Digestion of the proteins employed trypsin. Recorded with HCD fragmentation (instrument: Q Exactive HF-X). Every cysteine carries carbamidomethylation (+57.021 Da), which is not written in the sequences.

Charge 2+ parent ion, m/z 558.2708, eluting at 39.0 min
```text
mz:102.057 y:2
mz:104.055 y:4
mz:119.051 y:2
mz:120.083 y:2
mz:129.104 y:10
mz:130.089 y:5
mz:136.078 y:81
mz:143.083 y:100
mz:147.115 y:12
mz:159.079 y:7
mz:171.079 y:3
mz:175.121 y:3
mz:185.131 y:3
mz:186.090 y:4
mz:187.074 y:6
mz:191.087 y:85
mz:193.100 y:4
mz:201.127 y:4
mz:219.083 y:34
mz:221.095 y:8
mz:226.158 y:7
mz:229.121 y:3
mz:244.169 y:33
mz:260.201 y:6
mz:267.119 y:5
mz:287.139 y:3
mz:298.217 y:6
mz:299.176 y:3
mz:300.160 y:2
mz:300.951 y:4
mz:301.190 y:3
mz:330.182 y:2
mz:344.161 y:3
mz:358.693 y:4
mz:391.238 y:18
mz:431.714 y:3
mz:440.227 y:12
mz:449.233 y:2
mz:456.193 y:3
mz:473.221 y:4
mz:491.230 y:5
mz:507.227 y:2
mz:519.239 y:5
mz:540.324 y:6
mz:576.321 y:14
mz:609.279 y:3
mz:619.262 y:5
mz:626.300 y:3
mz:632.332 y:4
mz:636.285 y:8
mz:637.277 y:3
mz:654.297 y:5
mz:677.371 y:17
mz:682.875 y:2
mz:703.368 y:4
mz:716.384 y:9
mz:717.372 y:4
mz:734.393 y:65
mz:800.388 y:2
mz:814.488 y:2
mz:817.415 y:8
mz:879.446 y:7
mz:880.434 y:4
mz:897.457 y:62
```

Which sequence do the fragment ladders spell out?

For the precursor at m/z 558.2708 in charge state 2+, the neutral mass is 1114.527 Da.

Starting from water plus a proton (19.018), the y series reads from the C-terminus:
y1 147.115: +128.097 = K
y2 244.169: +97.054 = P
y3 391.238: +147.069 = F
y5 576.321: +185.083 = a gap consistent with A + N, or G + Q
y6 677.371: +101.050 = T
y7 734.393: +57.022 = G
y8 897.457: +163.064 = Y
Last y ion to whole peptide (MH+): 218.08 = a gap consistent with A + M(+15.99), or M + S

The steps fix {218.08}YGT{185.083}FPK, where a mass stands for residues that they leave open.

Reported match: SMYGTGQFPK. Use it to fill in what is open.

- SM: calculated 218.073, observed 218.08
- GQ: calculated 185.080, observed 185.083
Peptide mass: 1114.512 Da (calculated).

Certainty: 0.99
Ions assigned:
ion	m/z
imm. M	104.055
imm. F	120.083
y1-H2O	129.104
y1-NH3	130.089
imm. Y	136.078
y1	147.115
internal-GT	159.079
internal-GQ	186.090
a2	191.087
internal-YG-CO	193.100
b2	219.083
internal-YG	221.095
y2-H2O	226.158
y2	244.169
internal-TGQ	287.139
y6-H2O^2	330.182
internal-GTGQ	344.161
y7-H2O^2	358.693
y3	391.238
y8-H2O^2	440.227
y8^2	449.233
y5	576.321
y6	677.371
y7-H2O	716.384
y7-NH3	717.372
y7	734.393
y8-H2O	879.446
y8-NH3	880.434
y8	897.457
Likely co-fragmented peptide: DALNALDEQK (2+, m/z 558.79): b2 187.074, b3 300.160, y5 632.332, y6 703.368, y7 817.415